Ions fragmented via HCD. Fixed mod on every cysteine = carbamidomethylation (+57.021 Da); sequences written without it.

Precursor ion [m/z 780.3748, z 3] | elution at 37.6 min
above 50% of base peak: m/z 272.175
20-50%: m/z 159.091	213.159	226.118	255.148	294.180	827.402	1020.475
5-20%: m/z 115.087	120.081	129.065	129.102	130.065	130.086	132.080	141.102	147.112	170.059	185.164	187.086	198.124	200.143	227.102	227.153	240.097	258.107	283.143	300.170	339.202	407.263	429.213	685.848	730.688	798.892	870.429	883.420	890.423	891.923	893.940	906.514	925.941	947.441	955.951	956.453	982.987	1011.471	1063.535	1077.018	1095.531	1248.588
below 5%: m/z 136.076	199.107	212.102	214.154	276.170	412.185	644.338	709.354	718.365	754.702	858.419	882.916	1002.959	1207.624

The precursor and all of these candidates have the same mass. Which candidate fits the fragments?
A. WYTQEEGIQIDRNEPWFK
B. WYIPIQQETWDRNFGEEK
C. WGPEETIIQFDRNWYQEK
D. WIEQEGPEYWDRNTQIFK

D = WIEQEGPEYWDRNTQIFK.

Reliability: 0.99
Peak labels: 147.112: y1, 294.180: y2, 407.263: y3, 906.514: y7, 1207.624: y9, 685.848: y10++, 798.892: y12++, 827.402: y13++, 891.923: y14++, 955.951: y15++, 1020.475: y16++, 1077.018: y17++, 300.170: b2, 429.213: b3, 129.102: y1-H2O, 130.086: y1-NH3, 276.170: y2-H2O, 882.916: y14-H2O++, 947.441: y15-NH3++, 1011.471: y16-H2O++, 272.175: a2, 199.107: int(PE-CO), 227.102: int(PE), 240.097: int(EQ-H2O), 258.107: int(EQ), 120.081: imm(F), 136.076: imm(Y), 159.091: imm(W), 883.420: y14-H2O++ isotope, 956.453: y15++ isotope